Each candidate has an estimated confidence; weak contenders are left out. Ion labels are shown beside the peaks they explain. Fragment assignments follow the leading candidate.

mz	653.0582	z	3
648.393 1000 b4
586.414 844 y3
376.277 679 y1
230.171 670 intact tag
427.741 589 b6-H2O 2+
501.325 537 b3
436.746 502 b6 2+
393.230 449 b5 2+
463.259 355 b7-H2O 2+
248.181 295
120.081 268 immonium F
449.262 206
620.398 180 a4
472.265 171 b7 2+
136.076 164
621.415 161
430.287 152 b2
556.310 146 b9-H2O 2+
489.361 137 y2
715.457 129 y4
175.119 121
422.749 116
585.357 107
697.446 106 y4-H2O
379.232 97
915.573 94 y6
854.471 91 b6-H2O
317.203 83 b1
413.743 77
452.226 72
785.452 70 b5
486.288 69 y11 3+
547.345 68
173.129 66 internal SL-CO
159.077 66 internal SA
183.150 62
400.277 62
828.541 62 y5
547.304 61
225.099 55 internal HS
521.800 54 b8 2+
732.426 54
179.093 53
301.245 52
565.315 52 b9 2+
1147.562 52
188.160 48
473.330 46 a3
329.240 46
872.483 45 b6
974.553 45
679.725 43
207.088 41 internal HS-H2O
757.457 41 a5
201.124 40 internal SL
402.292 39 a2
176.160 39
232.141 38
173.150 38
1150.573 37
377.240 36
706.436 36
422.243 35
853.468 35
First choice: [TMT6plex]-SIAFHSAVSLEPIK[TMT6plex], 99%
Modified residues: a TMT 6/10/11-plex tag on the N-terminus and a TMT 6/10/11-plex tag on K14; Calculated monoisotopic mass: 1956.1450 Da; Intensity explained: 77%; Cleavages seen: 13 of 13; Protein: Serine-threonine kinase receptor-associated protein (Strap, Q9Z1Z2)

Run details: Sample from Mus musculus. Recorded for this sample: material: spinal cord, Triton X-100 insoluble fraction; extract: 0.5% Triton X-100 insoluble fraction. Proteins were proteolysed with trypsin. Mass spectrometer used: Orbitrap Fusion Lumos.